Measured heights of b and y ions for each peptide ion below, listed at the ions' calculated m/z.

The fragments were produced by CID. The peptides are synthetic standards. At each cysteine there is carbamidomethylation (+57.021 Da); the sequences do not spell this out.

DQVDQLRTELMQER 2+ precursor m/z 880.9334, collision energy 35
mz[432.220]=10 y3;
mz[563.261]=30 y4;
mz[588.314]=20 y9^2;
mz[652.343]=609 y10^2;
mz[676.345]=100 y5;
mz[709.856]=30 y11^2;
mz[759.391]=30 y12^2;
mz[793.878]=10 b13^2;
mz[805.387]=50 y6;
mz[823.420]=999 y13^2;
mz[855.432]=30 b7;
mz[906.435]=70 y7;
mz[1085.522]=70 b9;
mz[1198.606]=30 b10;
mz[1329.647]=40 b11;
mz[1457.705]=20 b12;
mz[1586.748]=50 b13

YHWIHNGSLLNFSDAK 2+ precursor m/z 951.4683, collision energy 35
mz[301.130]=260 b2;
mz[333.177]=20 y3;
mz[420.209]=80 y4;
mz[487.209]=679 b3;
mz[554.770]=20 b9^2;
mz[567.277]=110 y5;
mz[600.293]=220 b4;
mz[611.312]=20 b10^2;
mz[651.826]=150 y12^2;
mz[668.333]=70 b11^2;
mz[681.320]=240 y6;
mz[708.367]=20 y13^2;
mz[737.352]=240 b5;
mz[741.867]=100 b12^2;
mz[785.383]=70 b13^2;
mz[794.404]=190 y7;
mz[801.407]=689 y14^2;
mz[842.897]=539 b14^2;
mz[851.395]=280 b6;
mz[869.937]=140 y15^2;
mz[878.416]=380 b15^2;
mz[907.488]=140 y8;
mz[908.416]=70 b7;
mz[994.520]=70 y9;
mz[995.448]=70 b8;
mz[1051.542]=360 y10;
mz[1108.532]=100 b9;
mz[1165.585]=519 y11;
mz[1221.616]=270 b10;
mz[1302.644]=999 y12;
mz[1335.659]=120 b11;
mz[1415.728]=380 y13;
mz[1482.728]=110 b12;
mz[1569.760]=30 b13;
mz[1601.807]=390 y14;
mz[1684.787]=250 b14;
mz[1738.866]=20 y15;
mz[1755.824]=30 b15

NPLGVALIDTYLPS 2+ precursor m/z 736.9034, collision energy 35
mz[316.187]=60 y3;
mz[382.208]=10 b4;
mz[481.277]=80 b5;
mz[552.314]=40 b6;
mz[580.298]=30 y5;
mz[665.398]=110 b7;
mz[695.325]=100 y6;
mz[778.482]=140 b8;
mz[808.409]=60 y7;
mz[893.509]=30 b9;
mz[921.493]=30 y8;
mz[992.530]=110 y9;
mz[994.557]=70 b10;
mz[1157.620]=130 b11;
mz[1270.704]=999 b12

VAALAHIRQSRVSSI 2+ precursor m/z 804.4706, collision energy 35
mz[355.234]=154 b4;
mz[561.336]=77 y5;
mz[563.330]=307 b6;
mz[591.839]=230 y10^2;
mz[602.357]=845 b11^2;
mz[627.357]=154 y11^2;
mz[648.367]=230 y6;
mz[651.891]=77 b12^2;
mz[676.414]=307 b7;
mz[695.407]=230 b13^2;
mz[719.418]=77 y13^2;
mz[738.923]=999 b14^2;
mz[776.426]=384 y7;
mz[832.515]=230 b8;
mz[932.527]=77 y8;
mz[960.574]=77 b9

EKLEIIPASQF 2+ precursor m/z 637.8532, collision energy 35
mz[371.229]=10 b3;
mz[381.177]=20 y3;
mz[500.271]=20 b4;
mz[549.267]=999 y5;
mz[555.314]=60 b10^2;
mz[613.356]=100 b5;
mz[662.351]=180 y6;
mz[726.440]=470 b6;
mz[775.435]=20 y7;
mz[894.529]=30 b8;
mz[981.562]=20 b9;
mz[1017.562]=20 y9;
mz[1109.620]=20 b10

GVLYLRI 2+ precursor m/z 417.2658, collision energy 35
mz[132.102]=150 y1;
mz[157.097]=260 b2;
mz[270.181]=450 b3;
mz[288.203]=100 y2;
mz[339.221]=939 y5^2;
mz[351.719]=290 b6^2;
mz[388.755]=140 y6^2;
mz[401.287]=569 y3;
mz[433.245]=220 b4;
mz[546.329]=90 b5;
mz[564.350]=789 y4;
mz[677.434]=999 y5;
mz[702.430]=519 b6

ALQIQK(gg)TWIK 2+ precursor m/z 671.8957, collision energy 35
mz[260.197]=130 y2;
mz[313.187]=519 b3;
mz[395.235]=10 y5^2;
mz[398.737]=60 b6^2;
mz[426.271]=240 b4;
mz[446.276]=400 y3;
mz[459.264]=10 y6^2;
mz[515.806]=50 y7^2;
mz[542.301]=30 b8^2;
mz[547.324]=679 y4;
mz[554.330]=160 b5;
mz[579.835]=509 y8^2;
mz[598.843]=20 b9^2;
mz[636.377]=190 y9^2;
mz[789.462]=839 y5;
mz[796.468]=290 b6;
mz[897.515]=220 b7;
mz[917.520]=999 y6;
mz[1030.604]=929 y7;
mz[1083.595]=160 b8;
mz[1158.663]=150 y8;
mz[1196.679]=470 b9

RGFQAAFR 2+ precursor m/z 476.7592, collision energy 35
mz[175.119]=529 y1;
mz[214.130]=20 b2;
mz[245.132]=30 b4^2;
mz[280.651]=30 b5^2;
mz[316.169]=30 b6^2;
mz[322.187]=70 y2;
mz[361.198]=50 b3;
mz[389.703]=10 b7^2;
mz[393.224]=110 y3;
mz[464.262]=160 y4;
mz[489.257]=170 b4;
mz[560.294]=340 b5;
mz[592.320]=120 y5;
mz[631.331]=999 b6;
mz[739.389]=210 y6;
mz[778.399]=989 b7;
mz[796.410]=849 y7

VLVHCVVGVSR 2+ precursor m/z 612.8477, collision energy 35
mz[213.160]=70 b2;
mz[262.151]=60 y2;
mz[305.163]=10 b5^2;
mz[312.228]=20 b3;
mz[361.219]=20 y3;
mz[404.231]=20 b7^2;
mz[418.241]=190 y4;
mz[449.287]=120 b4;
mz[457.237]=999 y8^2;
mz[506.771]=589 y9^2;
mz[517.309]=190 y5;
mz[563.313]=160 y10^2;
mz[616.378]=120 y6;
mz[708.386]=100 b6;
mz[776.408]=829 y7;
mz[807.455]=120 b7;
mz[864.476]=40 b8;
mz[913.467]=440 y8;
mz[963.544]=70 b9;
mz[1012.536]=140 y9;
mz[1050.576]=20 b10

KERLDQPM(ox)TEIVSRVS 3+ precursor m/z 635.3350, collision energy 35
mz[258.145]=24 b2;
mz[321.682]=61 b5^2;
mz[330.706]=24 y6^2;
mz[361.219]=49 y3;
mz[385.711]=49 b6^2;
mz[414.246]=37 b3;
mz[434.238]=73 b7^2;
mz[445.751]=12 y8^2;
mz[448.251]=219 y4;
mz[507.755]=219 b8^2;
mz[519.268]=61 y9^2;
mz[527.330]=73 b4;
mz[547.320]=548 y5;
mz[567.795]=840 y10^2;
mz[622.801]=999 b10^2;
mz[642.357]=390 b5;
mz[660.404]=536 y6;
mz[679.343]=244 b11^2;
mz[689.338]=61 y12^2;
mz[728.877]=134 b12^2;
mz[745.880]=24 y13^2;
mz[770.416]=500 b6;
mz[772.393]=97 b13^2;
mz[789.446]=256 y7;
mz[823.930]=171 y14^2;
mz[850.443]=122 b14^2;
mz[888.451]=329 y15^2;
mz[890.494]=341 y8;
mz[899.978]=158 b15^2;
mz[1014.504]=24 b8;
mz[1037.530]=37 y9;
mz[1134.582]=24 y10;
mz[1262.641]=12 y11

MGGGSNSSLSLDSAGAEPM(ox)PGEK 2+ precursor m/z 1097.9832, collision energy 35
mz[333.177]=10 y3;
mz[430.230]=380 y4;
mz[504.187]=20 b6;
mz[577.265]=20 y5;
mz[591.219]=20 b7;
mz[659.303]=10 y13^2;
mz[674.318]=999 y6;
mz[678.251]=20 b8;
mz[791.335]=110 b9;
mz[803.360]=430 y7;
mz[874.398]=170 y8;
mz[878.367]=40 b10;
mz[903.415]=20 y18^2;
mz[931.419]=729 y9;
mz[946.931]=30 y19^2;
mz[975.441]=60 y20^2;
mz[991.451]=140 b11;
mz[1002.456]=250 y10;
mz[1003.952]=90 y21^2;
mz[1032.463]=40 y22^2;
mz[1089.488]=410 y11;
mz[1106.478]=140 b12;
mz[1193.510]=100 b13;
mz[1204.515]=669 y12;
mz[1264.547]=210 b14;
mz[1317.599]=350 y13;
mz[1321.569]=90 b15;
mz[1392.606]=240 b16;
mz[1404.631]=939 y14;
mz[1517.715]=210 y15;
mz[1521.649]=819 b17;
mz[1604.747]=230 y16;
mz[1618.701]=20 b18;
mz[1691.779]=150 y17;
mz[1765.737]=250 b19;
mz[1805.822]=70 y18

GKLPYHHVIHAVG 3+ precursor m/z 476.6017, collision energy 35
mz[175.108]=71 y2;
mz[186.124]=226 b2;
mz[246.145]=24 y3;
mz[299.208]=190 b3;
mz[348.695]=36 b6^2;
mz[366.711]=166 y7^2;
mz[383.204]=83 y4;
mz[417.224]=166 b7^2;
mz[435.241]=36 y8^2;
mz[466.759]=36 b8^2;
mz[496.288]=59 y5;
mz[516.772]=36 y9^2;
mz[523.301]=36 b9^2;
mz[559.324]=24 b5;
mz[565.299]=999 y10^2;
mz[591.830]=238 b10^2;
mz[595.356]=59 y6;
mz[621.841]=987 y11^2;
mz[627.349]=857 b11^2;
mz[696.383]=107 b6;
mz[732.415]=48 y7;
mz[869.474]=12 y8

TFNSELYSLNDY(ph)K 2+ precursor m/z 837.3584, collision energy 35
mz[390.142]=70 y2;
mz[410.168]=20 y6^2;
mz[450.198]=20 b4;
mz[491.700]=20 y7^2;
mz[505.169]=40 y3;
mz[548.242]=10 y8^2;
mz[579.241]=50 b5;
mz[612.763]=30 y9^2;
mz[619.212]=140 y4;
mz[656.279]=70 y10^2;
mz[692.325]=90 b6;
mz[713.300]=70 y11^2;
mz[732.296]=160 y5;
mz[786.835]=70 y12^2;
mz[819.328]=999 y6;
mz[855.388]=40 b7;
mz[942.420]=40 b8;
mz[982.392]=320 y7;
mz[1055.504]=50 b9;
mz[1095.476]=210 y8;
mz[1169.547]=30 b10;
mz[1224.518]=40 y9;
mz[1284.574]=30 b11;
mz[1311.550]=60 y10;
mz[1425.593]=50 y11;
mz[1527.604]=30 b12